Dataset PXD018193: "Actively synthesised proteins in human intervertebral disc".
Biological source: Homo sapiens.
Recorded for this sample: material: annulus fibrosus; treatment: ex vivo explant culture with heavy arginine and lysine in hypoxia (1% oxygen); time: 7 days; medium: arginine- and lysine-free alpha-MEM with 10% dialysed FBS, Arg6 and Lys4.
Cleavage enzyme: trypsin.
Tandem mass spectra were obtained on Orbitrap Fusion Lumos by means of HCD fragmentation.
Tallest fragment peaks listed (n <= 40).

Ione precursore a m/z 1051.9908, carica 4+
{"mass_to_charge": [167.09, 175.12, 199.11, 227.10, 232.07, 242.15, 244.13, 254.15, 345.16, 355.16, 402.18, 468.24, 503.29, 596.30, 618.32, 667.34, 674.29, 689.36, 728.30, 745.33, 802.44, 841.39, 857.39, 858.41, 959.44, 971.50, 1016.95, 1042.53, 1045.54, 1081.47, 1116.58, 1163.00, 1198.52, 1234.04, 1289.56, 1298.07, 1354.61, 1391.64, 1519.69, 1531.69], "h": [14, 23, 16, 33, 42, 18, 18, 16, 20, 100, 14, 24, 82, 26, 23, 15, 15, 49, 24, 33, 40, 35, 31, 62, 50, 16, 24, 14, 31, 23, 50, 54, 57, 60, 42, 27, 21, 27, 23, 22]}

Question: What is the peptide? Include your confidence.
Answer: AC[Carbamidomethyl]LQNSAIIATPEQLQAAYEDGFH[Carbamidomethyl]QC[Carbamidomethyl]DAGWLADQTVR (very likely)

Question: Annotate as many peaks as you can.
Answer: y1 at 175.12; int TP at 199.11; int PE at 227.10; b2 at 232.07; int LQ at 242.15; b3 at 345.16; int PEQ at 355.16; int C[Carbamidomethyl]LQ at 402.18; int PEQL at 468.24; y4 at 503.29; int PEQLQ at 596.30; y5 at 618.32; int PEQLQA at 667.34; b6 at 674.29; y6 at 689.36; b7-NH3 at 728.30; b7 at 745.33; y7 at 802.44; b8-NH3 at 841.39; y14²⁺ at 857.39; b8 at 858.41; y16²⁺ at 959.44; b9 at 971.50; y17²⁺ at 1016.95; b10 at 1042.53; y9 at 1045.54; y18²⁺ at 1081.47; y10 at 1116.58; y19²⁺ at 1163.00; y20²⁺ at 1198.52; y21²⁺ at 1234.04; y22-NH3²⁺ at 1289.56; y22²⁺ at 1298.07; y23²⁺ at 1354.61; y12 at 1391.64; y13 at 1519.69; y26²⁺ at 1531.69